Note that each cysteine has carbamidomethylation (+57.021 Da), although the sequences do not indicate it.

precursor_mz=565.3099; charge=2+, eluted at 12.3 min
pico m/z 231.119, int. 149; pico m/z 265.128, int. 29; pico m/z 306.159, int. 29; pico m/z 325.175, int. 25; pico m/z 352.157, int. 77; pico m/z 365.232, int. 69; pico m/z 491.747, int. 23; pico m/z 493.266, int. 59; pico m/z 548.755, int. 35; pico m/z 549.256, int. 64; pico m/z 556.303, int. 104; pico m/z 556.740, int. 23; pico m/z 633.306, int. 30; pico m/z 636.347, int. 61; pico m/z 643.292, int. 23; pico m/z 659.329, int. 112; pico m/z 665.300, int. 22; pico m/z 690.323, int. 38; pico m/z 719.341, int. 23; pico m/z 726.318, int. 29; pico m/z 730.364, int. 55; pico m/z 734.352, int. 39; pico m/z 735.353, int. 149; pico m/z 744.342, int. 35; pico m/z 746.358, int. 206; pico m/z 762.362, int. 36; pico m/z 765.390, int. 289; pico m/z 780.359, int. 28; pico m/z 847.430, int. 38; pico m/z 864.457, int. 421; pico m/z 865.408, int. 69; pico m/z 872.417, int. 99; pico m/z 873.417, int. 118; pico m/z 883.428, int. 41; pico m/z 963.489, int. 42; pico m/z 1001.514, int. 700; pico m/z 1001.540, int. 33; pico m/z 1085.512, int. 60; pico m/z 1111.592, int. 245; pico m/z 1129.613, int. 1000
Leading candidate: KHVEFREGK
Confidence: 99%
Could also be: none in contention
Elemental formula: C50H80N16O14
Theoretical neutral mass: 1128.6040 Da
Share of listed intensity explained: 57%
Cleavages seen: 4 of 8
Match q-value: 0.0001
Organism: Caulobacter vibrioides
Peak labels:
b3: 365.232
precursor-H2O++: 556.303
y5: 636.347
y6: 765.390
y7-NH3: 847.430
y7: 864.457
y8: 1001.514
precursor: 1129.613

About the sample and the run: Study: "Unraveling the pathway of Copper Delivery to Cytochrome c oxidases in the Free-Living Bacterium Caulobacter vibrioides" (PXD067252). Material from Caulobacter vibrioides NA1000 was analysed. Conditions of this sample: strain: NA1000; material: whole cells. Digestion of the proteins employed trypsin. Spectrometer: timsTOF Pro.